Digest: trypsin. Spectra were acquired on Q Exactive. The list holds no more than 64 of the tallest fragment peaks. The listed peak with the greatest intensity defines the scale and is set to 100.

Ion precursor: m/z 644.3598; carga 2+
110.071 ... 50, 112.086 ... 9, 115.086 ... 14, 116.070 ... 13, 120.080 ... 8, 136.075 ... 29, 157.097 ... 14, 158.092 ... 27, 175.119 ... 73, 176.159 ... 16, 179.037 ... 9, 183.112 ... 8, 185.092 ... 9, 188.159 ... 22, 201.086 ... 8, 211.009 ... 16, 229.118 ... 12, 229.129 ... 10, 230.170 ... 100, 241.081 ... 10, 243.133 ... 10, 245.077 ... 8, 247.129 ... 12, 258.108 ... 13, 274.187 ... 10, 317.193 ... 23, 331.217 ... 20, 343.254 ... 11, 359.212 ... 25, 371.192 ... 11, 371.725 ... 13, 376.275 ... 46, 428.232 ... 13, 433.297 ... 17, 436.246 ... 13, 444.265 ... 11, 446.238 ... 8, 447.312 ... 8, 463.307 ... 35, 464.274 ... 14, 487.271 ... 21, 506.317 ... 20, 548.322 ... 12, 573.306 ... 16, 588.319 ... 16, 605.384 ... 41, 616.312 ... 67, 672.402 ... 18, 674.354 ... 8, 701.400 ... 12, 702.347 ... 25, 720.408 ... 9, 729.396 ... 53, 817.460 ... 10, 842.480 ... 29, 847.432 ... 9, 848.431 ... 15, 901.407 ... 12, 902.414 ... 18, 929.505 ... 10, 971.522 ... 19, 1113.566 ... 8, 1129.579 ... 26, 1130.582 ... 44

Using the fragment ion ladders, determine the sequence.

For precursor m/z 644.3598 and charge 2+: neutral mass 1286.705 Da.

The y ions, taken from the C-terminus, build up from water plus a proton (19.018):
y1 175.119: +156.101 = R
y3 317.193: +142.074 = a mass that would fit A + A
y4 446.238: +129.045 = E
y6 672.402: +226.164 = a mass that would fit L/I + L/I
y8 929.505: +257.103 = a gap that may be A + W, or C(+57.02) + P, or E + Q (this step gives no order)
Taking the last y ion from MH+ leaves 358.21 = E with the terminal +229.16

The b series goes from the N-terminus, and its starting value is a proton (1.007):
b1 359.212: +358.205 = E with the terminal +229.16
b2 487.271: +128.059 = Q
b3 616.312: +129.041 = E
b4 729.396: +113.084 = L/I
b5 842.480: +113.084 = L/I
b6 971.522: +129.042 = E
From the last b ion to the whole peptide (MH+, less water): 298.18 = an open gap

Putting the steps together: [TMT6plex]-EQELLE{142.074}R. This is not a full sequence. Any L could be I.

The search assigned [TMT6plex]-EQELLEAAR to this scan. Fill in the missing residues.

AA weighs 142.074, for the gap of 142.074.
The peptide's calculated mass is 1286.703 Da.

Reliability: 0.99
Labelled peaks: [(112.086, "imm(R-NH3)"), (158.092, "y1-NH3+"), (175.119, "y1+"), (229.129, "y2-NH3+"), (230.170, "cleaved tag"), (317.193, "y3+"), (331.217, "a1+"), (359.212, "b1+"), (371.192, "internal QEL"), (446.238, "y4+"), (487.271, "b2+"), (588.319, "a3+"), (616.312, "b3+"), (672.402, "y6+"), (701.400, "a4+"), (729.396, "b4+"), (842.480, "b5+"), (929.505, "y8+"), (971.522, "b6+")]